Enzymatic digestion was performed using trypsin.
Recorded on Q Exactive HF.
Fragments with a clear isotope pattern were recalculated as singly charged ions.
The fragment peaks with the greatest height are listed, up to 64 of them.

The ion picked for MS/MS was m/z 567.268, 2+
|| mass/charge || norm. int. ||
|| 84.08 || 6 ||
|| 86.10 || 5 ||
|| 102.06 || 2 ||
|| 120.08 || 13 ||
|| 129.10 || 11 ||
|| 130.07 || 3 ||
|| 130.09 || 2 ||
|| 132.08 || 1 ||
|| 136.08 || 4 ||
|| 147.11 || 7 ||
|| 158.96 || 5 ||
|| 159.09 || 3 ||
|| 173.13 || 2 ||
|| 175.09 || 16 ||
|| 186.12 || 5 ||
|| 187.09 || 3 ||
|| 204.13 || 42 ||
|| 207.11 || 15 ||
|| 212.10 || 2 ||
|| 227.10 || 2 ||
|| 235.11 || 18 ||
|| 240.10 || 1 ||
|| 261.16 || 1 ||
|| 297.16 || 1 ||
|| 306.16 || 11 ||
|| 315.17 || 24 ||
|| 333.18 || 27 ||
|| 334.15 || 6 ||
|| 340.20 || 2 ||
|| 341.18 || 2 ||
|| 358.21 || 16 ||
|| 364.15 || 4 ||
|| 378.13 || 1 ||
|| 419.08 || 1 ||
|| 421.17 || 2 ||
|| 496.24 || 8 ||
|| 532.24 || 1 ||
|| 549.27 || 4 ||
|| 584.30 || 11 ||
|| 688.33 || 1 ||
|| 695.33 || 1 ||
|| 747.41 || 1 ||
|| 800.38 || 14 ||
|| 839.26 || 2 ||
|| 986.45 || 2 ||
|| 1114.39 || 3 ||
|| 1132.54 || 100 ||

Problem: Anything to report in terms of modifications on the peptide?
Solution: No.

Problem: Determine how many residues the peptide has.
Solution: Residues: 9.

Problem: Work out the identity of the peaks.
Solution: immonium K-NH3 at 84.08 | immonium E at 102.06 | immonium F at 120.08 | y1-H2O at 129.10 | y1-NH3 at 130.09 | y1 at 147.11 | immonium W at 159.09 | y2 at 261.16 | a2 at 306.16 | b2 at 334.15 | y3-H2O at 340.20 | y3-NH3 at 341.18 | y3 at 358.21 | y5 at 584.30 | y6-H2O at 695.33 | y7 at 800.38 | y8 at 986.45

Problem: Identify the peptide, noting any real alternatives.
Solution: FWSEPEPNK
ID confidence: very high

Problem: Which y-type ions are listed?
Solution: y1, y2, y3, y5, y7 and y8.